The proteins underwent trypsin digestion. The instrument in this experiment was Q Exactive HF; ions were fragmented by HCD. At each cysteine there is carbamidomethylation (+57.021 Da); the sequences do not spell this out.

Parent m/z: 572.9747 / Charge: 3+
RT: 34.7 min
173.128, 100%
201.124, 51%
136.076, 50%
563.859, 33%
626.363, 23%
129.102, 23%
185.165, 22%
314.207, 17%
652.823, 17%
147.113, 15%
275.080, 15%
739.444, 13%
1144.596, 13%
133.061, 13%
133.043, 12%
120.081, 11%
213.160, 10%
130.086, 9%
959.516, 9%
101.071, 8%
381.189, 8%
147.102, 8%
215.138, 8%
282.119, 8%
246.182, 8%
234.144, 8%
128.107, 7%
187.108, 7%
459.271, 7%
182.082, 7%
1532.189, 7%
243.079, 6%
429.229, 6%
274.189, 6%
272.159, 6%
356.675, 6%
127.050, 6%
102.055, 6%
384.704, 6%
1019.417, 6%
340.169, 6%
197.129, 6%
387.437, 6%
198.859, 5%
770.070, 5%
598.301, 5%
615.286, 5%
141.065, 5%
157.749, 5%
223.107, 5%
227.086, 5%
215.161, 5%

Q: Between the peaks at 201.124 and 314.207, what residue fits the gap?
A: A difference of 113.083 is observed; it matches leucine or isoleucine (L/I), residue mass 113.084.

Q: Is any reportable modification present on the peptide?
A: None to report.

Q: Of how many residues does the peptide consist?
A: Number of residues: 17.

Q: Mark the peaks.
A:
ion	m/z
y1 +K	147.113
y2 +V	246.182
y3^2 +V	173.128
y6 +GSH	626.363
y7 +I	739.444
y12	1144.596
y13^2 +C	652.823
b2 +SI	201.124
b3 +L	314.207
y1-H2O	129.102
y1-NH3	130.086
LV-CO internal	185.165
LV internal	213.160
CGG internal	275.080
GSH internal	282.119
GSHV internal	381.189
imm C(cam)	133.043
imm Y	136.076

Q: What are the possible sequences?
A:
* SILVCGGAGYIGSHVVK | 0.99

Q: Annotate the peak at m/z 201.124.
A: Assignment for m/z 201.124: b2, i.e. the first 2 residues (SI), charge 1+.

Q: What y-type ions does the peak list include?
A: y1, y2, y3, y6, y7, y12 and y13.

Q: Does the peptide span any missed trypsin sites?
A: There are none.